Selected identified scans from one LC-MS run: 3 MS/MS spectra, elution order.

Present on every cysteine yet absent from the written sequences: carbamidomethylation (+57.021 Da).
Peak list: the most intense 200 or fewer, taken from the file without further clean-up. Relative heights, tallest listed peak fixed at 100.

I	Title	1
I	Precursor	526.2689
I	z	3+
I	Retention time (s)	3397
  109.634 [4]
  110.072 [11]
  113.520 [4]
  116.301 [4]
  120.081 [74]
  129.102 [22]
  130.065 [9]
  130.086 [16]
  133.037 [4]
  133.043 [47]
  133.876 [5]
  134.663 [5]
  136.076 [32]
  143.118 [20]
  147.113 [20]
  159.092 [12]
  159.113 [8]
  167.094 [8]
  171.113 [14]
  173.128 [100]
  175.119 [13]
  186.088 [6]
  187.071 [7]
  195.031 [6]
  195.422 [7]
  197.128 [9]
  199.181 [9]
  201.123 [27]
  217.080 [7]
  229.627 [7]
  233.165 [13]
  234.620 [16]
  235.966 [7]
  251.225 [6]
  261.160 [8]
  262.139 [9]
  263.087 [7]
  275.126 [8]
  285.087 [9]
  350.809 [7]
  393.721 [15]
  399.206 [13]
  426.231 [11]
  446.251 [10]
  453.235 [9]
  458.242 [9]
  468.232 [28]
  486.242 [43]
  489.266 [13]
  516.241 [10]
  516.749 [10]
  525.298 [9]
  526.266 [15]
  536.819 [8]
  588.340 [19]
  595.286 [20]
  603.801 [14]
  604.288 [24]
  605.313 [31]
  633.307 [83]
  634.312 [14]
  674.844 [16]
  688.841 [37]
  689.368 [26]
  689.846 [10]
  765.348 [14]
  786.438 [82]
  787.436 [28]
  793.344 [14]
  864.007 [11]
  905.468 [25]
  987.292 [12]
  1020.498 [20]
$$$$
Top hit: TVAVWDSETGERVK, 90%
Modified residues: none; Theoretical neutral mass: 1575.7893 Da; Precursor error: -2.8 ppm; Intensity explained: 26%; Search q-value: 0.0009; Neutral mass: 1575.785 Da
Labelled peaks:
129.102 y1-H2O
130.086 y1-NH3
147.113 y1
159.092 imm. W
173.128 a2
201.123 b2
453.235 y8²⁺
588.340 y5
595.286 y10-NH3²⁺
603.801 y10²⁺
688.841 y12²⁺
905.468 y8
1020.498 y9

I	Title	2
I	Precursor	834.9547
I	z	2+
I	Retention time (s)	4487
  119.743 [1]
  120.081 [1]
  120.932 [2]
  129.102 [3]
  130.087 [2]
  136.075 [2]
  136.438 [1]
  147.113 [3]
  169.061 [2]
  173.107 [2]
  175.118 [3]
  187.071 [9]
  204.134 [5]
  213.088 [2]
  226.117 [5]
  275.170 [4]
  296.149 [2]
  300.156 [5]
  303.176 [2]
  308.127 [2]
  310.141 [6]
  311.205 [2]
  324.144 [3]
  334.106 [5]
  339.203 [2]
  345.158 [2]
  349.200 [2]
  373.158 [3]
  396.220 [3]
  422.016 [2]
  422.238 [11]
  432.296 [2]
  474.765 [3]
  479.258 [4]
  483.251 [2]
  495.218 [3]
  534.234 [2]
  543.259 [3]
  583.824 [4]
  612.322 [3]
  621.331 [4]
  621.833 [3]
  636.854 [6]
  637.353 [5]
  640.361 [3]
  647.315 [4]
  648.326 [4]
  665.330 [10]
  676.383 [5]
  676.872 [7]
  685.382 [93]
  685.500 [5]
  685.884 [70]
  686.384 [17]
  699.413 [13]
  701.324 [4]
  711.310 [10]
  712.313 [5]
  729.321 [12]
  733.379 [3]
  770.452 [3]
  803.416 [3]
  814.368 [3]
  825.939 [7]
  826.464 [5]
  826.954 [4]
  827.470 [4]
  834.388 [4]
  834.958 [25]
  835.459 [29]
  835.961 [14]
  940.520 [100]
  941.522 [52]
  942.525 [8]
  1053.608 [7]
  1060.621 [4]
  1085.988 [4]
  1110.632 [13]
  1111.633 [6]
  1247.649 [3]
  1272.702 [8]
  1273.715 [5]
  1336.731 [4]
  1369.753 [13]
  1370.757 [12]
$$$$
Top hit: EGIPPDQQRLIFAGK, 99%
Modified residues: none; Theoretical neutral mass: 1667.8995 Da; Precursor error: -2.8 ppm; Intensity explained: 48%; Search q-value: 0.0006; Neutral mass: 1667.895 Da
Labelled peaks:
120.081 imm. F
129.102 y1-H2O
130.087 y1-NH3
147.113 y1
169.061 b2-H2O
187.071 b2
204.134 y2
275.170 y3
300.156 b3
310.141 internal PPD
422.238 y4
636.854 y11²⁺
637.353 y11²⁺ M+1
676.872 y12-NH3²⁺
685.382 y12²⁺
685.884 y12²⁺ M+1
686.384 y12²⁺ M+2
834.958 p²⁺
835.459 p²⁺ M+1
835.961 p²⁺ M+2
1060.621 y9
1272.702 y11
1273.715 y11 M+1
1369.753 y12
1370.757 y12 M+1

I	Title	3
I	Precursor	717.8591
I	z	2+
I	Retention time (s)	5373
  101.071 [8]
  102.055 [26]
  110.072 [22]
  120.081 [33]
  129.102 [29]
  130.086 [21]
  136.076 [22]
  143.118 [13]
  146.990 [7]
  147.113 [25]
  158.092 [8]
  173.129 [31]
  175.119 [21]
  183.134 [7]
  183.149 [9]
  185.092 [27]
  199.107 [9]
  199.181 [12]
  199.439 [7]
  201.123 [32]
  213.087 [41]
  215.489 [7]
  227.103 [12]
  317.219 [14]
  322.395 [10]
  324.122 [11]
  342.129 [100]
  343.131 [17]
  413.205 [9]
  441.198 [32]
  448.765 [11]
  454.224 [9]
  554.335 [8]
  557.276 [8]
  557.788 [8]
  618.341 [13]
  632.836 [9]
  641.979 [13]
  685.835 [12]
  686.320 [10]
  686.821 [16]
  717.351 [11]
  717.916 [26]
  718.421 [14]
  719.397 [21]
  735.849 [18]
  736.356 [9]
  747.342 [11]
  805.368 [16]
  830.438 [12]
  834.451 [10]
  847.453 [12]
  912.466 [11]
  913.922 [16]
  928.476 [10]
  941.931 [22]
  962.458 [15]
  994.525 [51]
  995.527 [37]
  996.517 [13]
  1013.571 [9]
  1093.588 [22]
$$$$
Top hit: DPEVFQTVSDGLK, 99%
Modified residues: none; Theoretical neutral mass: 1433.7038 Da; Precursor error: -0.1 ppm; Intensity explained: 55%; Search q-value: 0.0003; Neutral mass: 1433.704 Da
Labelled peaks:
101.071 imm. Q
102.055 imm. E
120.081 imm. F
129.102 y1-H2O
130.086 y1-NH3
147.113 y1
173.129 internal TV-CO
185.092 a2
199.107 internal PE-CO
201.123 internal TV
213.087 b2
227.103 internal PE
317.219 y3
324.122 b3-H2O
342.129 b3
343.131 b3 M+1
413.205 a4
441.198 b4
618.341 y6
847.453 y8
994.525 y9
995.527 y9 M+1
1093.588 y10

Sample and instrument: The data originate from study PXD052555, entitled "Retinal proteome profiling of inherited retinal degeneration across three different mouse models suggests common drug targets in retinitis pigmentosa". Sample origin: Mus musculus. Retinal proteomes of inherited retinal degeneration mouse models were compared with age- and sex-matched wild-type mice to find shared disease pathways and possible drug targets in retinitis pigmentosa. This set holds the rd10 cohort reared in darkness to postnatal day 28, then moved to cyclic light and sampled at postnatal day 38, with 6 rd10 and 6 wild-type retinas analysed by data-dependent acquisition. The sample: material: retina; genotype: Pde6b rd10 homozygous; health: retinitis pigmentosa model; time: postnatal day 38; setting: dark rearing to postnatal day 28, then cyclic light rearing for 9 days; sex: female. The enzyme used for digestion was trypsin. The instrument was Q Exactive, and the fragmentation method was HCD.